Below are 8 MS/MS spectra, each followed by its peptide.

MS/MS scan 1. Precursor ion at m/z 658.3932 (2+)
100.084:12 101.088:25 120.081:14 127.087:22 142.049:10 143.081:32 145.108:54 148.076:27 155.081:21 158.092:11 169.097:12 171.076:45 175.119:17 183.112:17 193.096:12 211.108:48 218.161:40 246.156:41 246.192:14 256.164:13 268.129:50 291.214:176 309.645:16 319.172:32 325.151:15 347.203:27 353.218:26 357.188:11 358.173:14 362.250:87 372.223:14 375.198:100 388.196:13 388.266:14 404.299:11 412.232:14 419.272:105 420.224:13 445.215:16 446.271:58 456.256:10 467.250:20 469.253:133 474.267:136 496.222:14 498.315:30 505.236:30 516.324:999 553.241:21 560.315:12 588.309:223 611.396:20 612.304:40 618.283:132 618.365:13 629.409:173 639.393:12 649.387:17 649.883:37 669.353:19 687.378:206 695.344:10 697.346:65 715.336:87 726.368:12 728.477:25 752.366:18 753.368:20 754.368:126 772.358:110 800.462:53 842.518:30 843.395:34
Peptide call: (itraq4)-TEVNVLPGAK(itraq4) - 99%
Intensity explained: 64%
Bond coverage: 9 of 9
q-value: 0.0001
Measured neutral mass: 1314.772 Da
Identified fragments: 127.087: PG-CO internal; 145.108: cleaved tag; 155.081: PG internal; 218.161: a1; 246.156: b1; 291.214: y1; 347.203: a2; 357.188: b2-H2O; 362.250: y2; 375.198: b2; 419.272: y3; 446.271: a3; 456.256: b3-H2O; 474.267: b3; 498.315: y4-H2O; 516.324: y4; 560.315: a4; 588.309: b4; 629.409: y5; 649.387: p-H2O 2+; 649.883: p-NH3 2+; 687.378: b5; 728.477: y6; 800.462: b6; 842.518: y7

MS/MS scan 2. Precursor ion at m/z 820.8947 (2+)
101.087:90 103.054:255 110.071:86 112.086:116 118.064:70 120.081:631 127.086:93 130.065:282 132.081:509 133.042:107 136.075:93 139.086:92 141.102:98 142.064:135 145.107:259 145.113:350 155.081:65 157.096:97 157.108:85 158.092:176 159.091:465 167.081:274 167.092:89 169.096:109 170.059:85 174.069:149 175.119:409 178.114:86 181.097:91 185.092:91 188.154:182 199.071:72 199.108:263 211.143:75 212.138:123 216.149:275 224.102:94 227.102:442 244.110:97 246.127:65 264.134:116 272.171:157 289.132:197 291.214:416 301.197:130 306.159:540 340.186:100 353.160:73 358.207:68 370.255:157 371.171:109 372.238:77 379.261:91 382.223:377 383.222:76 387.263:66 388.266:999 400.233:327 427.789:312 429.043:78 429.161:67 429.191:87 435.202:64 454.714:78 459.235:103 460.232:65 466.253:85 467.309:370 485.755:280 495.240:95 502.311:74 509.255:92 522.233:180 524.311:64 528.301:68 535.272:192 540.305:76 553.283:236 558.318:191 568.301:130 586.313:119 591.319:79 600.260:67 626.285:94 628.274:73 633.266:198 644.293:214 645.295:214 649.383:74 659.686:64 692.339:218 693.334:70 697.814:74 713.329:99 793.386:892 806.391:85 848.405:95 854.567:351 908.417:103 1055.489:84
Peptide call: (itraq4)-APSWFDTGLSEMR - 99%
Intensity explained: 37%
Bond coverage: 10 of 12
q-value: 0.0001
Measured neutral mass: 1639.775 Da
Identified fragments: 112.086: imm R-NH3; 120.081: imm F; 157.108: y1-H2O; 158.092: y1-NH3; 159.091: imm W; 175.119: y1; 188.154: a1; 216.149: b1; 289.132: y2-NH3; 306.159: y2; 353.160: PSW-H2O internal; 371.171: PSW internal; 372.238: a3; 382.223: b3-H2O; 400.233: b3; 435.202: y3; 454.714: y8 2+; 522.233: y4; 558.318: a4; 568.301: b4-H2O; 586.313: b4; 633.266: PSWFD internal; 692.339: y6; 713.329: y12 2+; 793.386: y7; 848.405: b6; 908.417: y8; 1055.489: y9

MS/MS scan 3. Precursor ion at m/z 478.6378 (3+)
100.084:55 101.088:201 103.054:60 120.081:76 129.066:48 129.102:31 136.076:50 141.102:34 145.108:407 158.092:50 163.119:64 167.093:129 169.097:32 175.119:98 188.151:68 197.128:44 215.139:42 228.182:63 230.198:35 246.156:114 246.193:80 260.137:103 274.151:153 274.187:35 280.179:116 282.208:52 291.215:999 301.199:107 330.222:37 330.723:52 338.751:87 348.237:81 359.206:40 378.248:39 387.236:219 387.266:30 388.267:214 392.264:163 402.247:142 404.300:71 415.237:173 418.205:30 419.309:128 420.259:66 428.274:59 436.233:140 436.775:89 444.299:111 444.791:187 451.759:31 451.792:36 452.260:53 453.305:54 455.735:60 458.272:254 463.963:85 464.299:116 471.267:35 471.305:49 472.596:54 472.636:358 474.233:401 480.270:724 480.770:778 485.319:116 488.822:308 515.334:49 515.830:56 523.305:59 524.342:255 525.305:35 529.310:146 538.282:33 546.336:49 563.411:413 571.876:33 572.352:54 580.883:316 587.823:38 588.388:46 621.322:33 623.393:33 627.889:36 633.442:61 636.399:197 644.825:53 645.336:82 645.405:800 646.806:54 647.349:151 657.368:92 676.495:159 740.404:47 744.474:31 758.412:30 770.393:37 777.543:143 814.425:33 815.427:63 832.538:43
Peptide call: (itraq4)-ELAAQTIK(itraq4)K(itraq4) - 99%
Intensity explained: 40%
Bond coverage: 8 of 8
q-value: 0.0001
Measured neutral mass: 1432.892 Da
Identified fragments: 145.108: cleaved tag; 246.156: a1; 274.151: b1; 274.187: y1-NH3; 282.208: y2 2+; 291.215: y1; 338.751: y3 2+; 387.236: b2; 444.299: y5-H2O 2+; 444.791: y5-NH3 2+; 453.305: y5 2+; 458.272: b3; 472.636: p-H2O 3+; 488.822: y6 2+; 515.334: y7-H2O 2+; 515.830: y7-NH3 2+; 524.342: y7 2+; 529.310: b4; 563.411: y2; 571.876: y8-H2O 2+; 572.352: b8 2+; 580.883: y8 2+; 657.368: b5; 676.495: y3; 740.404: b6-H2O; 758.412: b6; 777.543: y4

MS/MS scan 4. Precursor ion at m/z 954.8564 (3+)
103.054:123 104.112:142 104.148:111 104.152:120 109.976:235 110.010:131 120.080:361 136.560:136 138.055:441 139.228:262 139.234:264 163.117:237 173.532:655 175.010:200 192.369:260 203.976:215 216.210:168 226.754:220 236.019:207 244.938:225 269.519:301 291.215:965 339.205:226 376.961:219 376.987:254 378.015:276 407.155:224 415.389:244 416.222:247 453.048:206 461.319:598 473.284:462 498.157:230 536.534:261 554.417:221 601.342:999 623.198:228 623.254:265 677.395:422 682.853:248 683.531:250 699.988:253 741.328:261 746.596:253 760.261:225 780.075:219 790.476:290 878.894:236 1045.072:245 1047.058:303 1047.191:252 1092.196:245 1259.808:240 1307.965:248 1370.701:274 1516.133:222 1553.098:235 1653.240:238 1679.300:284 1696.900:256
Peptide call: (itraq4)-TLNQPDSQLQLTTGNGLFLSEGLK(itraq4) - 90%
Intensity explained: 24%
Bond coverage: 6 of 23
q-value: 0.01
Measured neutral mass: 2861.547 Da
Identified fragments: 120.080: imm F; 291.215: y1; 461.319: y3; 473.284: b3; 601.342: b4; 677.395: y5; 790.476: y6

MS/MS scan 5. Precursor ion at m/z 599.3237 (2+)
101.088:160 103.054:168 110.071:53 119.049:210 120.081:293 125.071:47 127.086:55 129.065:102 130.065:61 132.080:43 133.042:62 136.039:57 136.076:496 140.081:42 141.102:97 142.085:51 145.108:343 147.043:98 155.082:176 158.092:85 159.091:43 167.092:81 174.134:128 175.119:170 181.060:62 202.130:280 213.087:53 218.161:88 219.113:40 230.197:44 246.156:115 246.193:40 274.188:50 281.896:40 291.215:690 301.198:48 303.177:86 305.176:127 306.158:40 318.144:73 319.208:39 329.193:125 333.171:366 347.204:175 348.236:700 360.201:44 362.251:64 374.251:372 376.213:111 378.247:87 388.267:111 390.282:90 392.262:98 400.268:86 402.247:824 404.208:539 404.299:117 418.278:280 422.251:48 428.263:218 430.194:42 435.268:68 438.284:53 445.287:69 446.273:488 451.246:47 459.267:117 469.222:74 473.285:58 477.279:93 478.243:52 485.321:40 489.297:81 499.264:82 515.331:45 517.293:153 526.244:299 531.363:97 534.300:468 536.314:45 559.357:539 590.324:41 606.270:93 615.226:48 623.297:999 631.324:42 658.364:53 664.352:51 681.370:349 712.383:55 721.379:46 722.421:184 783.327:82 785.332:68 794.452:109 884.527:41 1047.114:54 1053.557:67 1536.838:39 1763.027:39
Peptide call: (itraq4)-GMALFGEGK(itraq4) - 90%
Intensity explained: 34%
Bond coverage: 8 of 8
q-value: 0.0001
Measured neutral mass: 1196.633 Da
Identified fragments: 120.081: imm F; 145.108: cleaved tag; 174.134: a1; 202.130: b1; 274.188: y1-NH3; 291.215: y1; 305.176: a2; 333.171: b2; 348.236: y2; 376.213: a3; 404.208: b3; 459.267: y3-H2O; 477.279: y3; 489.297: a4; 517.293: b4; 534.300: y4; 590.324: p-H2O 2+; 681.370: y5; 721.379: b6; 794.452: y6

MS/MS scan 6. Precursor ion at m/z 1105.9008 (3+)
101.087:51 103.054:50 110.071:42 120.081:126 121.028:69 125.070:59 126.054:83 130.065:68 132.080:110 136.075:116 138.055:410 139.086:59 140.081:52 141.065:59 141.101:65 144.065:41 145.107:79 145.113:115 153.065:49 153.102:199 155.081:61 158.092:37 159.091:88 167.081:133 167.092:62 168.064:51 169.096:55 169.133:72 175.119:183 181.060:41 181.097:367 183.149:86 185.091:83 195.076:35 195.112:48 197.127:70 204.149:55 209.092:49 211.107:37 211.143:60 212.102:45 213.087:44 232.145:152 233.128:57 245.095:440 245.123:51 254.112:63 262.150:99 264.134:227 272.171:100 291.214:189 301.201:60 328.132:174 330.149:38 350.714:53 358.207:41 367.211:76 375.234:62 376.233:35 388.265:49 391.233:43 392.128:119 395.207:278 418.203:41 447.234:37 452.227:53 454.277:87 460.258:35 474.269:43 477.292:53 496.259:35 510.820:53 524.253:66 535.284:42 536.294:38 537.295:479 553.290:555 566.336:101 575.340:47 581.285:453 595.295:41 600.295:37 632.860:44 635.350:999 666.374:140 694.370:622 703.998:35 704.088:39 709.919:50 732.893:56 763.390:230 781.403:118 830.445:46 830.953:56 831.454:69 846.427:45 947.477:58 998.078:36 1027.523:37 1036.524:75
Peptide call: (itraq4)-SYWLSTTAPLPM(ox)M(ox)PVAEDEIK(itraq4)PYISR - 99%
Intensity explained: 54%
Bond coverage: 15 of 25
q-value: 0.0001
Measured neutral mass: 3314.681 Da
Identified fragments: 136.075: imm Y; 141.101: AP-CO internal; 145.107: cleaved tag; 158.092: y1-NH3; 159.091: imm W; 169.096: AP internal; 169.133: PV-CO internal; 175.119: y1; 183.149: PL-CO internal; 197.127: PV internal; 204.149: a1; 211.143: PL internal; 232.145: b1; 245.095: PM(ox) internal; 245.123: y2-NH3; 262.150: y2; 358.207: y3-NH3; 367.211: a2; 375.234: y3; 392.128: PM(ox)M(ox) internal; 395.207: b2; 454.277: y6 2+; 510.820: y7 2+; 553.290: a3; 566.336: y8-H2O 2+; 575.340: y8 2+; 581.285: b3; 632.860: y9 2+; 635.350: y5; 666.374: a4; 694.370: b4; 732.893: y11 2+; 763.390: b5-H2O; 781.403: b5; 830.953: y13 2+; 831.454: y13 2+ isotope; 1036.524: b8-H2O

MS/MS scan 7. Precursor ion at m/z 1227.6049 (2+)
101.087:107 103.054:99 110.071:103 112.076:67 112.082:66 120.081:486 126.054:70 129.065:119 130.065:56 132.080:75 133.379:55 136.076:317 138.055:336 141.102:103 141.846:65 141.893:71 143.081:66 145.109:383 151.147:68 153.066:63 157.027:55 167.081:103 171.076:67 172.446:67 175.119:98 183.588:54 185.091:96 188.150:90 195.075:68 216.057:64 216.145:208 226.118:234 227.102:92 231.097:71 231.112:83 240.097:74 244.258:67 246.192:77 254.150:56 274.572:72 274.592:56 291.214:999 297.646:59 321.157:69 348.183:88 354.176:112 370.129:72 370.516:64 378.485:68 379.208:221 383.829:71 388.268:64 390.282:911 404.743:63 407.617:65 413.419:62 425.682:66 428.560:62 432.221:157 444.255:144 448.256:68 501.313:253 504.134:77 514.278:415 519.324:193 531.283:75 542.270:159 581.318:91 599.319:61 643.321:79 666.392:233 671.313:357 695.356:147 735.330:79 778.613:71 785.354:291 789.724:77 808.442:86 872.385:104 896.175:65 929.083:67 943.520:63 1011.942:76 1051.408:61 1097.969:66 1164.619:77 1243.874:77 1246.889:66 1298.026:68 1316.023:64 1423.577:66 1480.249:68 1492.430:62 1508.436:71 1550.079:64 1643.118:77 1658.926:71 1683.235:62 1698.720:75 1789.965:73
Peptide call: (itraq4)-AYYENSPQQVFSTEFEVK(itraq4) - 99%
Intensity explained: 51%
Bond coverage: 10 of 17
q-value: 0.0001
Measured neutral mass: 2453.195 Da
Identified fragments: 120.081: imm F; 136.076: imm Y; 145.109: cleaved tag; 167.081: SP-H2O internal; 185.091: SP internal; 188.150: a1; 216.145: b1; 226.118: PQ internal; 231.097: TE internal; 291.214: y1; 354.176: PQQ internal; 379.208: b2; 390.282: y2; 501.313: y3-H2O; 514.278: a3; 519.324: y3; 542.270: b3; 643.321: a4; 666.392: y4; 671.313: b4; 785.354: b5; 872.385: b6

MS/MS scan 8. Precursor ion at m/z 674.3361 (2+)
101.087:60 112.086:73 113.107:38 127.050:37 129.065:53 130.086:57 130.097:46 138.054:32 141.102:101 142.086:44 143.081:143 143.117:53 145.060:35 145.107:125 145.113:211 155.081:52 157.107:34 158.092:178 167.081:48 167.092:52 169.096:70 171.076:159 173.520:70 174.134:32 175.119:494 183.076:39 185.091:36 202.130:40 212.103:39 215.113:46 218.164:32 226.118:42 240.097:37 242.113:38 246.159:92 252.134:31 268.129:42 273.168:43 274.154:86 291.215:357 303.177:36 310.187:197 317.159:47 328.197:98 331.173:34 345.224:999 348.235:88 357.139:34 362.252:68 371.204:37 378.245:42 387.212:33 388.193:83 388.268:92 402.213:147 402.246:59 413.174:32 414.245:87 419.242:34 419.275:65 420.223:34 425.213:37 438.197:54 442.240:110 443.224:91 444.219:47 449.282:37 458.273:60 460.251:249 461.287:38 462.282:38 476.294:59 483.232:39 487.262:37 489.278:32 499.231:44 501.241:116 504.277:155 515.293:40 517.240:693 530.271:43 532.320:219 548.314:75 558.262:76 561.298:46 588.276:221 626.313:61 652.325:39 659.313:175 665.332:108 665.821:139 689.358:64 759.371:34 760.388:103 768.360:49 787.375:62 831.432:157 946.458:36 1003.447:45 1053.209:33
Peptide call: (itraq4)-EQDAAQTDGLR - 99%
Intensity explained: 50%
Bond coverage: 9 of 10
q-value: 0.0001
Measured neutral mass: 1346.658 Da
Identified fragments: 112.086: imm R-NH3; 143.081: AA internal; 157.107: y1-H2O; 158.092: y1-NH3; 175.119: y1; 246.159: a1; 274.154: b1; 328.197: y3-NH3; 345.224: y3; 402.213: b2; 442.240: y4-H2O; 443.224: y4-NH3; 460.251: y4; 499.231: b3-H2O; 517.240: b3; 561.298: y5; 588.276: b4; 659.313: b5; 665.332: p-H2O 2+; 665.821: p-NH3 2+; 689.358: y6; 759.371: a6; 760.388: y7; 787.375: b6; 831.432: y8; 946.458: y9; 1003.447: b8

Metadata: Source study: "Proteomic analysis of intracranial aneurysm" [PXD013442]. Organism(s): Homo sapiens. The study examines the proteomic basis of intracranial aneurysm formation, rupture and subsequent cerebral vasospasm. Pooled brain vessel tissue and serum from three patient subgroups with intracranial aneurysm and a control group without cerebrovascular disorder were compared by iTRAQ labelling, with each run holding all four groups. Pooled tissue disrupted in liquid nitrogen, lysed in 0.5% SDS/100 mM TEAB, BCA assay; serum pooled and depleted with MARS-14 column; iTRAQ labelling; LC-MS/MS on LTQ Orbitrap. Recorded for this sample: material: brain vessel tissue; groups in itraq mix: control and three intracranial aneurysm subgroups (pooled). The digesting enzyme was trypsin. Acquisition: HCD on LTQ Orbitrap.